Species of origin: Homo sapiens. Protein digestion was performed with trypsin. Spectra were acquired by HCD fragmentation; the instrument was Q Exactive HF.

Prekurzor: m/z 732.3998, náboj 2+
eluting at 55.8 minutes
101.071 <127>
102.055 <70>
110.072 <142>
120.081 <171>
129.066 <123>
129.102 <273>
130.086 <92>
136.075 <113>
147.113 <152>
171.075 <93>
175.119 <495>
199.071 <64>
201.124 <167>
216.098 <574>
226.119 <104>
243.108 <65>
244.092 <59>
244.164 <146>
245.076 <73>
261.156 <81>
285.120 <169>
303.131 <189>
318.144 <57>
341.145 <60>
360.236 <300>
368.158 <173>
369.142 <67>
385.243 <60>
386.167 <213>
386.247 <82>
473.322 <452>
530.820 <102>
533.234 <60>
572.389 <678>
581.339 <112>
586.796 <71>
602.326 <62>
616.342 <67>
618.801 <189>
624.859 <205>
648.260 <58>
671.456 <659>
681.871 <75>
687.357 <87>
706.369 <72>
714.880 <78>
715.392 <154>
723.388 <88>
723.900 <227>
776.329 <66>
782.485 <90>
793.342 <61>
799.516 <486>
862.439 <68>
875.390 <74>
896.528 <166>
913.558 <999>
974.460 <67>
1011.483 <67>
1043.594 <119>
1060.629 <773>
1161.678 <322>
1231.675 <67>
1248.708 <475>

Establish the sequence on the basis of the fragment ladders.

The precursor ion at m/z 732.3998 carries charge 2+, so its neutral mass is 1462.785 Da.

y series, reading in from the C-terminus, initial value water plus a proton (19.018):
y1 175.119: +156.101 = R
y2 360.236: +185.117 = K(+57.02)
y3 473.322: +113.086 = L/I
y4 572.389: +99.067 = V
y5 671.456: +99.067 = V
y6 799.516: +128.060 = Q
y7 913.558: +114.042 = N
y8 1060.629: +147.071 = F
y9 1161.678: +101.049 = T
y10 1248.708: +87.030 = S
From the last y ion up to MH+: 215.08 = a gap, perhaps N + T, or Q + S

b ladder from the N-terminus, baseline proton = 1.007:
b2 216.098: +215.091 = a gap, perhaps N + T, or Q + S
b3 303.131: +87.033 = S
b ion 793.342: +490.211 = a gap that this step does not resolve

The steps fix [215.091 Da]STFNQVVLK(cam)R, where a mass stands for residues that they leave open. L is written for L/I.

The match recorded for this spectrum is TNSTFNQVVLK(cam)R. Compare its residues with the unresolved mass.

TN accounts for the 215.091 gap (calc. 215.091).
Peptide mass: 1462.789 Da (calculated).

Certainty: strong
Peak assignments: 913.558 is y7, 1060.629 is y8, 572.389 is y4, 671.456 is y5, 216.098 is b2, 175.119 is y1, 799.516 is y6, 1248.708 is y10, 473.322 is y3, 1161.678 is y9, 360.236 is y2, 386.167 is b4-H2O, 624.859 is y10²⁺, 303.131 is b3, 120.081 is immonium F, 285.120 is b3-H2O, 896.528 is y7-NH3, 101.071 is immonium Q, 1043.594 is y8-NH3, 581.339 is y9²⁺, 530.820 is y8²⁺, 782.485 is y6-NH3, 681.871 is y11²⁺, 875.390 is b8-NH3, 616.342 is y10-NH3²⁺, 974.460 is b9-NH3, 1231.675 is y10-NH3, 776.329 is b7-NH3, 243.108 is NQ internal, 199.071 is b2-NH3, 793.342 is b7, 533.234 is b5-H2O, 648.260 is b6-NH3